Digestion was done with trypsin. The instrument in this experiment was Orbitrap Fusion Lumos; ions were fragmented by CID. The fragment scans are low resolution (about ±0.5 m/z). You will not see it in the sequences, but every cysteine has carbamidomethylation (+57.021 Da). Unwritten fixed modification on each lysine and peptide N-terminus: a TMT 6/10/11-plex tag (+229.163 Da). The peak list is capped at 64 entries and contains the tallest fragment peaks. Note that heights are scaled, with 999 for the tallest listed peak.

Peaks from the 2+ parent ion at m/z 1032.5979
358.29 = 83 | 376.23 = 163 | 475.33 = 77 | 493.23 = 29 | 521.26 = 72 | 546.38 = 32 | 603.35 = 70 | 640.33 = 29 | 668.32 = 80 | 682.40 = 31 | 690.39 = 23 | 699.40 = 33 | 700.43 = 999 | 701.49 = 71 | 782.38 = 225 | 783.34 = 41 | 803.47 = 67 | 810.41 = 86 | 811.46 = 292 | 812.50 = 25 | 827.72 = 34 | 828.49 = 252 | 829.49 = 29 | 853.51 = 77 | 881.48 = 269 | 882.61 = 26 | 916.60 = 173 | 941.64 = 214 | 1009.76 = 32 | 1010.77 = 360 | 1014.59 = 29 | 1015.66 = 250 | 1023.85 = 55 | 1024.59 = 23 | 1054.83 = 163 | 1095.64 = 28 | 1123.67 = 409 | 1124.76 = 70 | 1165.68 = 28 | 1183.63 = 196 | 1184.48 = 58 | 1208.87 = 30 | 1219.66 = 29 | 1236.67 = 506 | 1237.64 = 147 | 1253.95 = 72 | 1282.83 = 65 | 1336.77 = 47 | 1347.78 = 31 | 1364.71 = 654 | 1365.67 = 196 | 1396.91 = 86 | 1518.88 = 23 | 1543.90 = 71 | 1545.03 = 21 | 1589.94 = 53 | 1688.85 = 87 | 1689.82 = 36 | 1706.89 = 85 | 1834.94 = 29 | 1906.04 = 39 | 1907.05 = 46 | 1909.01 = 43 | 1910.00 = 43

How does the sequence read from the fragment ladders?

Neutral mass 2063.181 Da (precursor m/z 1032.5979, 2+).

y series, read from the C-terminus, beginning at water plus a proton (19.018):
y1 376.23: +357.21 = K(+229.16)
y2 475.33: +99.10 = V
y3 546.38: +71.05 = A
y4 603.35: +56.97 = G
y5 700.43: +97.08 = P
y6 828.49: +128.06 = Q
y7 941.64: +113.15 = L/I
y8 1054.83: +113.19 = L/I
y9 1183.63: +128.80 = E
y10 1282.83: +99.20 = V
y11 1396.91: +114.08 = N
y12 1543.90: +146.99 = F
y13 1706.89: +162.99 = Y
Between the last y ion and the whole peptide (MH+): 357.30 = Q with the terminal +229.16

b ladder, read from the N-terminal end, beginning with a proton (1.007):
b2 521.26: +520.25 = maybe C(+57.02) + M, or Q + Y, after taking off the terminal +229.16; order not shown
b3 668.32: +147.06 = F
b4 782.38: +114.06 = N
b5 881.48: +99.10 = V
b7 1123.67: +242.19 = maybe E + L/I, or N + Q; order not shown
b8 1236.67: +113.00 = L/I
b9 1364.71: +128.04 = Q
b11 1518.88: +154.17 = maybe G + P; order not shown
b12 1589.94: +71.06 = A
b13 1688.85: +98.91 = V
Step from the final b ion to the whole peptide (MH+ - H2O): 357.33 = K(+229.16)

The sequence assigned to this spectrum is QYFNVELIQPGAVK, and its computed mass is 2063.182 Da. Note that the steps do not separate L from I.

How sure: 0.99
Fragment ions: 376.23: y1 | 475.33: y2 | 546.38: y3 | 603.35: y4 | 700.43: y5 | 828.49: y6 | 941.64: y7 | 1054.83: y8 | 1183.63: y9 | 1282.83: y10 | 1396.91: y11 | 1543.90: y12 | 1706.89: y13 | 521.26: b2 | 668.32: b3 | 782.38: b4 | 881.48: b5 | 1123.67: b7 | 1236.67: b8 | 1364.71: b9 | 1518.88: b11 | 1589.94: b12 | 1688.85: b13 | 682.40: y5-H2O | 810.41: y6-H2O | 811.46: y6-NH3 | 1165.68: y9-H2O | 1219.66: b8-NH3 | 1347.78: b9-NH3 | 493.23: a2 | 640.33: a3 | 853.51: a5 | 1095.64: a7 | 1336.77: a9 | 358.29: b1 or y1-H2O | 701.49: y5 isotope | 783.34: b4 isotope | 812.50: y6-NH3 isotope | 829.49: y6 isotope | 882.61: b5 isotope | 1124.76: b7 isotope | 1184.48: y9 isotope | 1237.64: b8 isotope | 1365.67: b9 isotope | 1545.03: y12 isotope